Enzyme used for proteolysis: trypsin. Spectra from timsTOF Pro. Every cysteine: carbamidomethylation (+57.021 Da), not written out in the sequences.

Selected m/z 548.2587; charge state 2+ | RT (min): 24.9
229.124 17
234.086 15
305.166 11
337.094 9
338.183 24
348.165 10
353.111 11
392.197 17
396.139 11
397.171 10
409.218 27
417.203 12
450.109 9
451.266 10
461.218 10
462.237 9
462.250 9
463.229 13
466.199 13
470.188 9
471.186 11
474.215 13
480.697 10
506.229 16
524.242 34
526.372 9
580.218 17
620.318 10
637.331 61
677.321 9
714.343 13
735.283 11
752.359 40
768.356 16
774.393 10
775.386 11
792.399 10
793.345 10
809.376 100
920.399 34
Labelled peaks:
409.218: y3
524.242: y4
637.331: y5
752.359: y6
809.376: y7
305.166: y2-NH3
392.197: y3-NH3
506.229: y4-H2O
920.399: y8-NH3
Call: ASQGDIDSFR (confidence 0.99)
Modifications: none
Formula: C45H70N14O18
Theoretical neutral mass: 1094.4993 Da
Backbone bonds with an ion: 5 of 9
Protein: Phosphoglycerate kinase (pgk1, A0A8C9ZMV5)
Location: 142-151
Order taken from the database: A1-Q3, S8-R10